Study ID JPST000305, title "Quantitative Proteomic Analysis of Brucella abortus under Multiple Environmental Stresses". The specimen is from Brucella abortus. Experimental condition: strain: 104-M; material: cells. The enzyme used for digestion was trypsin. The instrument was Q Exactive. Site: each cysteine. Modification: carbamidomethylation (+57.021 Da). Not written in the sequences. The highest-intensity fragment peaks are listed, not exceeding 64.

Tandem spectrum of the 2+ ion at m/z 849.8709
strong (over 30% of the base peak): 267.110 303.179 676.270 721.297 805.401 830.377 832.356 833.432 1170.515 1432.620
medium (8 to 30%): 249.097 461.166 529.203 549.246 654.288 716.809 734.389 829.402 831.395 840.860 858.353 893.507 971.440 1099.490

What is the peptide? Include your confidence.
- HEFDAGALHGDMDQR [0.99]

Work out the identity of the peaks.
249.097 is b2-H2O, 267.110 is b2, 303.179 is y2, 529.203 is b4, 549.246 is y4, 716.809 is y13^2+, 721.297 is y6, 840.860 is precursor-H2O^2+, 858.353 is y7, 971.440 is y8, 1099.490 is y10, 1170.515 is y11, 1432.620 is y13

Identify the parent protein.
DEAD-box ATP-dependent RNA helicase RhpA (BruAb1_0947, Q57DH3), residues 270 to 284.

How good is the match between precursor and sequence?
Calculated m/z: 849.8681; error: +3.3 ppm.

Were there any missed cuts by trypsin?
No, none.